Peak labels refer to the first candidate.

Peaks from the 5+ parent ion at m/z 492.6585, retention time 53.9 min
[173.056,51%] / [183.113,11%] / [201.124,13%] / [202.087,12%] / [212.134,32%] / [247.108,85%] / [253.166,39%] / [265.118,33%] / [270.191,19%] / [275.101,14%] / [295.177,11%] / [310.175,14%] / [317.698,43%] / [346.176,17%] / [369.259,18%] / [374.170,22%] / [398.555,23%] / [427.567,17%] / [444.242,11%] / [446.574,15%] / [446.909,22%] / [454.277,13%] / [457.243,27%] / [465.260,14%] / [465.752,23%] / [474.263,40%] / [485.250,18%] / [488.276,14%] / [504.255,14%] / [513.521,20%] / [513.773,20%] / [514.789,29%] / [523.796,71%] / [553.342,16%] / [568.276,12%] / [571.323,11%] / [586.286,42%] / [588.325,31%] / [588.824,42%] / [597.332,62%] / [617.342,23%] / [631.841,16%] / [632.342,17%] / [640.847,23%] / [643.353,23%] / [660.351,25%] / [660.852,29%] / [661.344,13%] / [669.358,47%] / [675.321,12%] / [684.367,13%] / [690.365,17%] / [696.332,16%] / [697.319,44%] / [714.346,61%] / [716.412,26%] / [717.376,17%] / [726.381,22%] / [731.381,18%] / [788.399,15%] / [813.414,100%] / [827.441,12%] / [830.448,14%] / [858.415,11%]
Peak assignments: 183.11 internal VT-H2O, 201.12 internal VT, 212.13 y_4(3+), 265.12 a_2, 270.19 internal LR, 275.10 b_2-H2O, 317.70 y_4(2+), 369.26 internal VLR, 374.17 b_3-H2O, 398.56 y_9(3+), 427.57 y_10(3+), 446.57 y_11(3+), 446.91 y_11(3+) M+1, 454.28 internal LRPS, 465.26 y_7-H2O(2+), 465.75 y_7-NH3(2+), 474.26 y_7(2+), 504.26 internal RPSY, 514.79 y_8-H2O(2+), 523.80 y_8(2+), 588.33 y_9-H2O(2+), 588.82 y_9-NH3(2+), 597.33 y_9(2+), 631.84 y_10-H2O(2+), 632.34 y_10-H2O(2+) M+1, 640.85 y_10(2+), 643.35 b_5-H2O, 660.35 y_11-H2O(2+), 660.85 y_11-H2O(2+) M+1, 669.36 y_11(2+), 717.38 y_12-H2O(2+), 726.38 y_12(2+), 827.44 b_7-H2O
Ranked matches:
  EYVLRPSYNGSFVTPDRRFR | 0.90
Modified residues: none
Matched intensity: 52%
Cleavages seen: 7 of 19
Protein: E3 ubiquitin-protein ligase Topors (TOPORS, Q9NS56)
Position in protein: 160-179
Observed mass: 2458.256 Da

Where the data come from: Sample organism: Homo sapiens. Experimental condition: strain: U2OS; treatment: hydroxyurea; time: 2 h; extract: His10-SUMO-2 conjugate purification (denaturing). The proteins were cleaved with trypsin. Fragment ions were generated by HCD.